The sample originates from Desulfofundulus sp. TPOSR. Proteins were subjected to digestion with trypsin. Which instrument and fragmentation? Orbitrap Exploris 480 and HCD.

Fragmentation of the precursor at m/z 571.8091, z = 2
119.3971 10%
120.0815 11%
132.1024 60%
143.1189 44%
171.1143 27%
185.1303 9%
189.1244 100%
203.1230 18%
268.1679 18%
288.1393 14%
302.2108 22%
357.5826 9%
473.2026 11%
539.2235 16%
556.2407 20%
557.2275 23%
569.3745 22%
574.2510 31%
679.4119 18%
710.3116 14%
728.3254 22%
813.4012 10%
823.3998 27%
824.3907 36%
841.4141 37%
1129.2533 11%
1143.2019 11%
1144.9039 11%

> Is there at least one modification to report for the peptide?
No modifications to list.

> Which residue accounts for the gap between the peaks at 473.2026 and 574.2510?
A difference of 101.0484 is observed; it matches threonine (T), residue mass 101.0477.

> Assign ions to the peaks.
  132.1024 y1+
  189.1244 y2+
  302.2108 y3+
  569.3745 y6+
  473.2026 b5+
  574.2510 b6+
  728.3254 b8+
  841.4141 b9+
  171.1143 y2-H2O+
  556.2407 b6-H2O+
  557.2275 b6-NH3+
  710.3116 b8-H2O+
  823.3998 b9-H2O+
  824.3907 b9-NH3+
  268.1679 int PGI

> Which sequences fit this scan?
AGTENTPGIIGL
Confidence: 99%
Close rivals: none

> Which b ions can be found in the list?
b5, b6, b8 and b9.

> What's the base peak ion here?
m/z 189.1244 is labelled y2+, which refers to the last 2 residues (GL), charge 1+.

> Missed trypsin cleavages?
None were missed.